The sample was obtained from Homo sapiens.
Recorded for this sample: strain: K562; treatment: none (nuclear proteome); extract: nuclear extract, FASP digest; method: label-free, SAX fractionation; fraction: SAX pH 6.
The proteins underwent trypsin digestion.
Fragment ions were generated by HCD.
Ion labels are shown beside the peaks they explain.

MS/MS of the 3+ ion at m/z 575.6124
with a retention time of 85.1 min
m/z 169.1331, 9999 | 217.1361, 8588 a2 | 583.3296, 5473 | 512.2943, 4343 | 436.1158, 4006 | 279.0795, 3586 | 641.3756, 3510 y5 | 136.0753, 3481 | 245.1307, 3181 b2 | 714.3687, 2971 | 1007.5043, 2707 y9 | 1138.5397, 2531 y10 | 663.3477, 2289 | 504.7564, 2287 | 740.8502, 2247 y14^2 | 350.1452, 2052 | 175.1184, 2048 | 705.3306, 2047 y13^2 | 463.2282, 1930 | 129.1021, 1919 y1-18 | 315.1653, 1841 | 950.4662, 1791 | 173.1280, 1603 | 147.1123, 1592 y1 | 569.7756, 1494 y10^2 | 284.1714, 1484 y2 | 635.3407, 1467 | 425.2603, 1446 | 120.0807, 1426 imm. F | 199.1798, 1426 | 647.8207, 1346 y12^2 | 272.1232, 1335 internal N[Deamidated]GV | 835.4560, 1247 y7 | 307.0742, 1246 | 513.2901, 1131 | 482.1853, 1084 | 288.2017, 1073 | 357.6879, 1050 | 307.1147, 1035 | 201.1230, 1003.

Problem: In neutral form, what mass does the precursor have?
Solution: Take the m/z, subtract 1.00728, multiply what remains by 3, and you get 1723.815 Da.

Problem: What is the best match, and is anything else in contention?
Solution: LMAN[Deamidated]GVMGDGHPLFHK, high, 99%

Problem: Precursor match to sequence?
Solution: m/z (calc) = 575.6131; error = -1.2 ppm.

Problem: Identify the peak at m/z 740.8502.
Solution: What appears at m/z 740.8502 is y14^2, namely the last 14 residues (ANGVMGDGHPLFHK), charge 2+.